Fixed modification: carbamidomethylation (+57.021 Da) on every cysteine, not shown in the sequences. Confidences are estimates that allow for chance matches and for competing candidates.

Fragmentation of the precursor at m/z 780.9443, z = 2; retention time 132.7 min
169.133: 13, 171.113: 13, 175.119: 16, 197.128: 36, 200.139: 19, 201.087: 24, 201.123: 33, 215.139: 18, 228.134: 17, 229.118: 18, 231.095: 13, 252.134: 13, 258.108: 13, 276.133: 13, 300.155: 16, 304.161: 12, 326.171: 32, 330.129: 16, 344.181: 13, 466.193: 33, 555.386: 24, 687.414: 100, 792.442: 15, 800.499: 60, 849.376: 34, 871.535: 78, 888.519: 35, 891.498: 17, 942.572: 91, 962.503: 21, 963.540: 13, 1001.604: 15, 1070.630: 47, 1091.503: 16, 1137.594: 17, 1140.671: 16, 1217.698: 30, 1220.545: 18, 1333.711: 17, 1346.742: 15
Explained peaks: 175.119: y1, 687.414: y6, 800.499: y7, 871.535: y8, 942.572: y9, 1070.630: y10, 1217.698: y11, 1346.742: y12, 215.139: b2, 344.181: b3, 197.128: b2-H2O, 326.171: b3-H2O, 231.095: int(TE), 276.133: int(FQ)
Hits:
1. ITEFQAAIGTLQLR: confident, 99%
Theoretical neutral mass: 1559.8671 Da
Share of listed intensity explained: 53%
Bond coverage: 8 of 13
Taxon: Aquifex aeolicus
Likely also present: GIGLEELGIEMDER, charge 2, m/z 780.88; its peaks: 171.113: b2, 228.134: b3, 304.161: y2, 849.376: y7, 1091.503: y9, 1220.545: y10

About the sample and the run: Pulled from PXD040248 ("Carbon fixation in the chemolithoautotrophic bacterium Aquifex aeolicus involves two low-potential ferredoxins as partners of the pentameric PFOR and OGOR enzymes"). Source organism: Aquifex aeolicus. Sample conditions: strain: VF5; material: cells; medium: SME mineral medium with thiosulfate under H2/CO2; time: late exponential phase; extract: total protein extract (5% SDS), S-Trap digestion. Proteolysis was carried out with trypsin. The fragmentation method was HCD, and the measurements were made on Q Exactive.